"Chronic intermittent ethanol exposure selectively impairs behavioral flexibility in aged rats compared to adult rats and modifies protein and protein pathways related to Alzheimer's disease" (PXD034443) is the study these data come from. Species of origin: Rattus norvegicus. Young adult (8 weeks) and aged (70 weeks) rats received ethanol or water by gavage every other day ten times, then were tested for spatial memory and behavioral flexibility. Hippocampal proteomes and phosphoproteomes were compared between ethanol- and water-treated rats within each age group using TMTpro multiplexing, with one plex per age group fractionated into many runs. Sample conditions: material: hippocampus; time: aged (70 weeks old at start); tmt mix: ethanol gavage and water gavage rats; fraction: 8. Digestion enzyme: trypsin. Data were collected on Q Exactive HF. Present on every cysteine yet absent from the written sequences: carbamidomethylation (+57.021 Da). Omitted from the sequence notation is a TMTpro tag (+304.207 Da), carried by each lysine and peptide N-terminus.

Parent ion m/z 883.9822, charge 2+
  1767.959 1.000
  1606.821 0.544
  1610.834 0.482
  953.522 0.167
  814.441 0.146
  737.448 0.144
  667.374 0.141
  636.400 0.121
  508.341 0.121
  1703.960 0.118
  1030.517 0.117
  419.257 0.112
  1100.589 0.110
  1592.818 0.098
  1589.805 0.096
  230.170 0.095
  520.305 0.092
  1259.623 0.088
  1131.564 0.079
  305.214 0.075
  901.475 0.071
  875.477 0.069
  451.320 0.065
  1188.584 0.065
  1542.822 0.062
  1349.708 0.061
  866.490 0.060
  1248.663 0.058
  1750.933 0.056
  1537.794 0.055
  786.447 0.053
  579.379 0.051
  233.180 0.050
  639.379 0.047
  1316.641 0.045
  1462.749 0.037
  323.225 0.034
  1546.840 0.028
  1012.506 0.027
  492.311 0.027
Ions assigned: 451.320 is y1; 508.341 is y2; 579.379 is y3; 636.400 is y4; 737.448 is y5; 866.490 is y6; 953.522 is y7; 1100.589 is y8; 419.257 is b1; 520.305 is b2; 667.374 is b3; 814.441 is b4; 901.475 is b5; 1030.517 is b6; 1131.564 is b7; 1188.584 is b8; 1259.623 is b9; 1316.641 is b10; 1012.506 is b6-H2O; 492.311 is a2; 639.379 is a3; 786.447 is a4; 305.214 is whole tag
Peptide matches: {"NTFFSETGAGK": 0.99}
PTMs: only the fixed ones; Calculated monoisotopic mass: 1765.9496 Da; Error: +0.1 ppm; Backbone bonds with an ion: 10 of 10; Cleavage: one end was not made by the enzyme